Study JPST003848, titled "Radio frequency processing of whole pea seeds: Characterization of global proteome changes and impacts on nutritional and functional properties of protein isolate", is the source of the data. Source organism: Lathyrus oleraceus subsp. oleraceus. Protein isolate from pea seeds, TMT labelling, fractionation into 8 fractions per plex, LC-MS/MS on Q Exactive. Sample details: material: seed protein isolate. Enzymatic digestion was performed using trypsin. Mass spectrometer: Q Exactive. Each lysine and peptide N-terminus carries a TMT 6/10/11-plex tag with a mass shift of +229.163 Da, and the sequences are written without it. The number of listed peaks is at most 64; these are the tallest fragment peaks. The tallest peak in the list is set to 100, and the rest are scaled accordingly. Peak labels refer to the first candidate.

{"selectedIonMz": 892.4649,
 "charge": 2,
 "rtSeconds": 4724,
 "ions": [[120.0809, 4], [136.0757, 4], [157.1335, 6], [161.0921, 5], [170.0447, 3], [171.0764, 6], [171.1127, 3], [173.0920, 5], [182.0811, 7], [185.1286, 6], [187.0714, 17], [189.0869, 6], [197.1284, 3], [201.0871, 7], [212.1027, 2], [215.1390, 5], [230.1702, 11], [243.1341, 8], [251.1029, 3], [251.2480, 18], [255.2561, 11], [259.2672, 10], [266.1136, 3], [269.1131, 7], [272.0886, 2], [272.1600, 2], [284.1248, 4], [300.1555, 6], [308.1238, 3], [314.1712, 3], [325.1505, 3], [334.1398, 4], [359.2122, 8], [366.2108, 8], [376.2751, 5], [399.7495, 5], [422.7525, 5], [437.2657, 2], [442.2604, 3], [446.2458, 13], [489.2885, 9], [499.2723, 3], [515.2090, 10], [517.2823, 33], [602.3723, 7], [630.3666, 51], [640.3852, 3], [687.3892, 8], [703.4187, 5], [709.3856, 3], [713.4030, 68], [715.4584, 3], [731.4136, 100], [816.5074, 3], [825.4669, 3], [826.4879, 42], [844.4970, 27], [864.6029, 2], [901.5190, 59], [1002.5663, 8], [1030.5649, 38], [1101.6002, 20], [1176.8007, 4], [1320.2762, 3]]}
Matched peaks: 182.0811 y1 +Y, 269.1131 y2 +S, 359.2122 b1 +E, 446.2458 b2 +S, 517.2823 b3 +A, 630.3666 b4 +L, 731.4136 b5 +T, 844.4970 b6 +I, 901.5190 b7 +G, 1030.5649 b8 +E, 1101.6002 b9 +A, 251.1029 y2-H2O, 499.2723 b3-H2O, 713.4030 b5-H2O, 826.4879 b6-H2O, 489.2885 a3, 602.3723 a4, 703.4187 a5, 816.5074 a6, 1002.5663 a8, 157.1335 internal-AL-CO, 161.0921 internal-TS-CO, 171.0764 internal-TS-H2O, 171.1127 internal-IG, 173.0920 internal-AT, 185.1286 internal-AL, 187.0714 internal-GE, 189.0869 internal-TS, 197.1284 internal-LT-H2O, 201.0871 internal-EA, 215.1390 internal-LT, 243.1341 internal-LE, 272.1600 internal-SAL, 300.1555 internal-IGE, 314.1712 internal-EAL, 136.0757 Imm-Y, 230.1702 tag ion
Interpretation: ESALTIGEALEATSY
Conf.: 0.99
Modifications: only the fixed ones; Formula: C75[13C]4H127N16[15N]O29; Theoretical neutral mass: 1782.9090 Da; Precursor mass error: +3.5 ppm; From protein: SMP domain-containing protein (KIW84_065611, A0A9D4WDI4); Protein positions: 128-142; Peptide ends: one end was not made by the enzyme; Stretches of unproven order: L10-T13